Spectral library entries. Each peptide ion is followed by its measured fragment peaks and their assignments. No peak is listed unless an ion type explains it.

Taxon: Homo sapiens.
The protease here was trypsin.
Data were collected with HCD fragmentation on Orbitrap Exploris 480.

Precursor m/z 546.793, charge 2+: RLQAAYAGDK
129.0655 0.07 [int. AG]
129.1019 0.86 [y1-H2O]
130.0859 0.63 [y1-NH3]
136.0754 0.43 [Y immonium]
147.1124 1.00 [y1]
235.1077 0.06 [int. AY]
244.0917 0.06 [int. AGD]
244.1274 0.10 [y2-H2O]
245.1122 0.06 [y2-NH3]
262.1394 0.44 [y2]
301.1494 0.06 [y3-H2O]
306.1416 0.03 [int. AAY]
319.1601 0.47 [y3]
390.1965 0.30 [y4]
398.2497 0.06 [b3]
407.1517 0.04 [int. YAGD]
469.2887 0.11 [b4]
512.3262 0.13 [a5]
523.2932 0.05 [b5-NH3]
540.3228 0.52 [b5]
553.2551 0.09 [y5]
675.3873 0.26 [a6]
686.3564 0.06 [b6-NH3]
695.3282 0.05 [y7]
703.3867 0.69 [b6]
746.4255 0.36 [a7]
757.3912 0.05 [b7-NH3]
774.4241 0.38 [b7]
803.4551 0.17 [a8]
814.4147 0.04 [b8-NH3]
823.3927 0.04 [y8]
831.4477 0.39 [b8]
929.4487 0.11 [b9-NH3]
946.4700 0.93 [b9]
Confidence in the match: 99%

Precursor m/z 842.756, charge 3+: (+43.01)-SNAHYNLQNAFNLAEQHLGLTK
120.0805 1.00 [F immonium]
129.1017 0.17 [y1-H2O]
130.0857 0.12 [y1-NH3]
131.0451 0.06 [b1]
136.0760 0.07 [Y immonium]
147.1125 0.23 [y1]
158.0918 0.10 [int. NA-CO]
186.0865 0.13 [int. NA]
200.1380 0.14 [int. NL-CO]
227.0764 0.11 [b2-H2O]
228.1334 0.10 [int. NL]
230.1484 0.08 [y2-H2O]
243.1096 0.14 [int. QN]
245.0875 0.08 [b2]
248.1597 0.21 [y2]
262.1175 0.16 [int. FN]
316.1240 0.11 [b3]
333.1548 0.08 [int. NAF]
418.2646 0.36 [y4]
425.1864 0.08 [a4]
453.1825 0.33 [b4]
531.3511 0.24 [y5]
543.2390 0.06 [b9^2]
616.2475 0.25 [b5]
668.4047 0.33 [y6]
730.2877 0.59 [b6]
778.4466 0.07 [y7-H2O]
779.4365 0.11 [y7-NH3]
796.4647 0.16 [y7]
826.3470 0.06 [b7-NH3]
907.5024 0.10 [y8-H2O]
925.5040 0.41 [y8]
971.4330 0.41 [b8]
996.5439 0.75 [y9]
1085.4778 0.22 [b9]
1109.6199 0.28 [y10]
1139.4878 0.08 [b10-NH3]
1156.5109 0.41 [b10]
1206.6399 0.12 [y11-NH3]
1223.6749 0.41 [y11]
1303.5741 0.06 [b11]
1304.5785 0.10 [b11 13C]
1353.7218 0.10 [y12-NH3]
1370.7386 0.22 [y12]
1417.6174 0.06 [b12]
1418.6312 0.08 [b12 13C]
1555.8113 0.07 [y14]
Confidence in the match: 85%